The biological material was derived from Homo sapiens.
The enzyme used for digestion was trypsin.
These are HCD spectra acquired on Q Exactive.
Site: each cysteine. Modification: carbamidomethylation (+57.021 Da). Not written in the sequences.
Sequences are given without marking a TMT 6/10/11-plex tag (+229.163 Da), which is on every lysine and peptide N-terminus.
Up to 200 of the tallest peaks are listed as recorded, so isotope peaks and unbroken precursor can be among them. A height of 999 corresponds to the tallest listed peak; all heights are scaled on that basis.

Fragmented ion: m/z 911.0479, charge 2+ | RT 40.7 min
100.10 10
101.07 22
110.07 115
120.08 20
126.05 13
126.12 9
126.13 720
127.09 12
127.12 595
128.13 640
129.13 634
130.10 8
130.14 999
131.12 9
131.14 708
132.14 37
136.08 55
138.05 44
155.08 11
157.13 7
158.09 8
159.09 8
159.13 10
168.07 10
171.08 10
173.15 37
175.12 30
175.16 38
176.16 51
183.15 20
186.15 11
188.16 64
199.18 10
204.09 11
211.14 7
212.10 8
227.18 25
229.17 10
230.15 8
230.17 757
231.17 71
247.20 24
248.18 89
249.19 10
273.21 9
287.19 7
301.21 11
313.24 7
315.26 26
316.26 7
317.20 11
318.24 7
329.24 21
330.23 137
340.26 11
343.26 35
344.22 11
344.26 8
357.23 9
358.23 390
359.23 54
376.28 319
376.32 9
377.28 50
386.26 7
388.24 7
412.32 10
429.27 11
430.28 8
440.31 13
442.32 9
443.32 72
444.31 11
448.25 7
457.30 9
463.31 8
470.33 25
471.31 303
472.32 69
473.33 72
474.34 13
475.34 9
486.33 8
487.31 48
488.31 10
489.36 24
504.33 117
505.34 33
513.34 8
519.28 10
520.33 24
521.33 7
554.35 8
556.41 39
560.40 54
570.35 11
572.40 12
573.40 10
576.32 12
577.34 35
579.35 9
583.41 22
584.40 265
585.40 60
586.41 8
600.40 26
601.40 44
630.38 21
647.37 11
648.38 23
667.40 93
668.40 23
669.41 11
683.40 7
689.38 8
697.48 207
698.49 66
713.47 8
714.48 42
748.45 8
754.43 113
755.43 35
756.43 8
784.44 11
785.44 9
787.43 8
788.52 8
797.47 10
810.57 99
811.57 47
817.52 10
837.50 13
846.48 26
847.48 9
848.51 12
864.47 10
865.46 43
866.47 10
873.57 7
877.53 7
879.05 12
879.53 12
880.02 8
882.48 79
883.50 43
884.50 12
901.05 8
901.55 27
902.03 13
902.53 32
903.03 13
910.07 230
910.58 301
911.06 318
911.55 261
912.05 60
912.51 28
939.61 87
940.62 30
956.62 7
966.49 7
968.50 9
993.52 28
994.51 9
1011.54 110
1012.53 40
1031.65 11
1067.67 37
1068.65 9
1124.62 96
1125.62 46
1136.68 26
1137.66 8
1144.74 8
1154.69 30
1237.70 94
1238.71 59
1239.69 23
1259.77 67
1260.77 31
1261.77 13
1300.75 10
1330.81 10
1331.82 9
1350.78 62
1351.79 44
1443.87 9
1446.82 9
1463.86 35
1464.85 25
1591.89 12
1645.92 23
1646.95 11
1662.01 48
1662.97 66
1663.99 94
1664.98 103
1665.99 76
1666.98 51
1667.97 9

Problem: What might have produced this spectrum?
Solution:
- QIILLEQSYQK: 99%

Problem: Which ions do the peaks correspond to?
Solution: 101.07 = imm(Q) | 126.12 = reporter | 126.13 = reporter | 127.12 = reporter | 128.13 = reporter | 129.13 = reporter | 130.14 = reporter | 131.14 = reporter | 132.14 = reporter 13C | 136.08 = imm(Y) | 199.18 = int. II-CO | 227.18 = int. II | 230.17 = intact tag | 231.17 = intact tag 13C | 330.23 = a1 | 340.26 = int. IIL | 358.23 = b1 | 359.23 = b1 13C | 376.28 = y1 | 377.28 = y1 13C | 443.32 = a2 | 471.31 = b2 | 472.32 = b2 13C | 486.33 = y2-H2O | 487.31 = y2-NH3 | 488.31 = y2-NH3 13C | 504.33 = y2 | 505.34 = y2 13C | 556.41 = a3 | 584.40 = b3 | 585.40 = b3 13C | 586.41 = b3 13C2 | 667.40 = y3 | 668.40 = y3 13C | 669.41 = y3 13C2 | 697.48 = b4 | 698.49 = b4 13C | 754.43 = y4 | 755.43 = y4 13C | 810.57 = b5 | 811.57 = b5 13C | 864.47 = y5-H2O | 865.46 = y5-NH3 | 866.47 = y5-NH3 13C | 882.48 = y5 | 902.03 = parent-H2O++ | 902.53 = parent-NH3++ | 903.03 = parent-NH3++ 13C | 939.61 = b6 | 940.62 = b6 13C | 993.52 = y6-H2O | 994.51 = y6-H2O 13C | 1011.54 = y6 | 1012.53 = y6 13C | 1067.67 = b7 | 1124.62 = y7 | 1125.62 = y7 13C | 1136.68 = b8-H2O | 1137.66 = b8-NH3 | 1154.69 = b8 | 1237.70 = y8 | 1238.71 = y8 13C | 1300.75 = b9-NH3 | 1350.78 = y9 | 1351.79 = y9 13C | 1463.86 = y10

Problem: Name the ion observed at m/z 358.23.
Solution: m/z 358.23 is due to b1, that is, the first residue (Q), charge 1+.

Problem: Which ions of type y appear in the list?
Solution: y1, y2, y3, y4, y5, y6, y7, y8, y9 and y10.